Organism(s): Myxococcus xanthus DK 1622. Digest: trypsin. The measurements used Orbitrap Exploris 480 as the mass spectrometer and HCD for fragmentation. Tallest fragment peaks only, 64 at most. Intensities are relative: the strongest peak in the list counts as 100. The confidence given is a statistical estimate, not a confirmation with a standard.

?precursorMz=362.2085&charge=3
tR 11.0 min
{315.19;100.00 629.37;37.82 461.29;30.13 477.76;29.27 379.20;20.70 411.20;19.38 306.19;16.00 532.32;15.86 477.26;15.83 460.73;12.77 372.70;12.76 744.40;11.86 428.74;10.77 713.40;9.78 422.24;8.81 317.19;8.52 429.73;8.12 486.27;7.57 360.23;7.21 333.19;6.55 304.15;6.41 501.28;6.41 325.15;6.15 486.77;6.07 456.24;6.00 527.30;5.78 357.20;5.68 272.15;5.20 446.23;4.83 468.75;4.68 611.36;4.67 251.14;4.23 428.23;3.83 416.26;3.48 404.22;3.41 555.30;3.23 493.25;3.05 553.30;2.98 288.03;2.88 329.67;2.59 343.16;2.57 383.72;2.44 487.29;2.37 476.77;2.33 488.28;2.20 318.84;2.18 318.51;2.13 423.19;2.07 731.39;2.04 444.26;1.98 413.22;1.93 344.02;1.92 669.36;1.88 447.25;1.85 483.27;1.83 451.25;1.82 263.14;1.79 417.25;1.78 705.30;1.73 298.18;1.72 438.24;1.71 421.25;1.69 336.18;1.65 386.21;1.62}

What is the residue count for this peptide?
Number of residues: 10.

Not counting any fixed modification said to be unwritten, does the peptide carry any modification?
Modifications to report: none.

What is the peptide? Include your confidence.
#1 LQVDPATGRK, probability 0.99

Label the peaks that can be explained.
y3	360.23
y4	461.29
y5	532.32
y6	629.37
y6++	315.19
y7	744.40
y7++	372.70
y8++	422.24
y9++	486.27
b4	456.24
b5	553.30
y4-NH3	444.26
y6-H2O	611.36
y6-H2O++	306.19
y9-H2O++	477.26
y9-NH3++	477.76
b4-H2O	438.24
internal QVD	343.16
internal ATGR	386.21
internal PATGR	483.27

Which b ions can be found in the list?
b4 and b5.